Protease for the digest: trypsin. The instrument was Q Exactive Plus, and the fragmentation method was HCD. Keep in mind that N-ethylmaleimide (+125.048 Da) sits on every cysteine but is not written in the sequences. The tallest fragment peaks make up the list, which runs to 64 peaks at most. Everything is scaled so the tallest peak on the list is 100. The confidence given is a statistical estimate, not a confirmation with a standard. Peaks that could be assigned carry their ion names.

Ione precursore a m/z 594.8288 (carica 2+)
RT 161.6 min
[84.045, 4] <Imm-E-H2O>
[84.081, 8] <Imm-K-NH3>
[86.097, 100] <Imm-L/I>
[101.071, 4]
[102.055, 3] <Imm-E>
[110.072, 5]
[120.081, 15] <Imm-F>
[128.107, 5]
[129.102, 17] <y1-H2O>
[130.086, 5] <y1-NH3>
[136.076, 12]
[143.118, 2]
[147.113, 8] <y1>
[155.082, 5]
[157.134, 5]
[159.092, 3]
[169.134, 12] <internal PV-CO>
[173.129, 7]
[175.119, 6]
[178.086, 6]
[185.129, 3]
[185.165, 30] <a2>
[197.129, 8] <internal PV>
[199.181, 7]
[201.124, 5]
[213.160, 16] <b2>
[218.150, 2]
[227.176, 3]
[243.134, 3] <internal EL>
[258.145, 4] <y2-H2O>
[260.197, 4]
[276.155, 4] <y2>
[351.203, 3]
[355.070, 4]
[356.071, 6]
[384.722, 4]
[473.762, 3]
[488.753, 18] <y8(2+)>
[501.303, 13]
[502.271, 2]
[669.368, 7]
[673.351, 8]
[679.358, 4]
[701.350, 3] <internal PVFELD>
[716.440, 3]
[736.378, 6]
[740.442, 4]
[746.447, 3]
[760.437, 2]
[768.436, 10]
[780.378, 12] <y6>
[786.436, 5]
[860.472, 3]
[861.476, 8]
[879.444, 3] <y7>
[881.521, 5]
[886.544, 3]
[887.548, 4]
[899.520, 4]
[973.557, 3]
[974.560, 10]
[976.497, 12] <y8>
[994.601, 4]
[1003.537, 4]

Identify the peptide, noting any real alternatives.
VLPVFELDEK (prob. 0.99)

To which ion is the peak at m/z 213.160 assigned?
m/z 213.160 is assigned as b2, that is, the first 2 residues (VL), charge 1+.